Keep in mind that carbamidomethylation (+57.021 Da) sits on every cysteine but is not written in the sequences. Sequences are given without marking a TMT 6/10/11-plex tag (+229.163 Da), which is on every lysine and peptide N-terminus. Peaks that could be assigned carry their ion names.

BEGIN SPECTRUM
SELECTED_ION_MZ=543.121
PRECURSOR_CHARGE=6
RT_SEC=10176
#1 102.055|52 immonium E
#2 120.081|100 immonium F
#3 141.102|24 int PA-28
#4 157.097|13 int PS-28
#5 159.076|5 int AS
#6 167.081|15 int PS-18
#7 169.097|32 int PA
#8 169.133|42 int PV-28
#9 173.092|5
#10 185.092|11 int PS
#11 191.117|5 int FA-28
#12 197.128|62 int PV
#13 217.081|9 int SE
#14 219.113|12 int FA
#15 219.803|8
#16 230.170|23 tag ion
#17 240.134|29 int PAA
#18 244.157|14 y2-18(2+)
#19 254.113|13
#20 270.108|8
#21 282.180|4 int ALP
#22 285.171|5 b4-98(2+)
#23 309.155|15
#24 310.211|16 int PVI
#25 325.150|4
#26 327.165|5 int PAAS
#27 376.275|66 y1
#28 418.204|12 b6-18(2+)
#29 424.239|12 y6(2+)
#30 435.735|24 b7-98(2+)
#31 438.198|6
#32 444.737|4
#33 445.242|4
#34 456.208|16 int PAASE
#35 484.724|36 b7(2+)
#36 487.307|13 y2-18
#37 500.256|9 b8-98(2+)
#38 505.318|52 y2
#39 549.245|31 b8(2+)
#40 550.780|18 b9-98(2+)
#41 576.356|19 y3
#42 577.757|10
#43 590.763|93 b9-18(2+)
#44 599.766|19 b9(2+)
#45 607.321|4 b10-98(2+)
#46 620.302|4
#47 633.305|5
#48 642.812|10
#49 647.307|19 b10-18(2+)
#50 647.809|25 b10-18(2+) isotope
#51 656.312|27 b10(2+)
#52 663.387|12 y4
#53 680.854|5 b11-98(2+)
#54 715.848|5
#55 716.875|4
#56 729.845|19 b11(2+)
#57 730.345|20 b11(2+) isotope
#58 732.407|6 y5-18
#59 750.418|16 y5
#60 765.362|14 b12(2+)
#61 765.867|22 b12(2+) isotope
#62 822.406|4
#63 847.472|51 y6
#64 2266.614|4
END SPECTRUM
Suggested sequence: RGS[Phospho]GSVDETLFALPAASEPVIPSSAEK (confidence 0.80) / RGSGS[Phospho]VDETLFALPAASEPVIPSSAEK (confidence 0.20)
The fragments leave the site open.
Protein match: Reticulon-4 (Rtn4, Q99P72)
Location: 163-189
Taxon: Mus musculus
Observed mass: 3252.682 Da

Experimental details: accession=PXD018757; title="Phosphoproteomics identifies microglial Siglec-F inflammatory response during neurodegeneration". The sample was taken from Mus musculus. Experimental condition: method: TMT labelled, phosphopeptide enrichment, LC-MS/MS. The digestion used trypsin. Precursor fragmentation: HCD.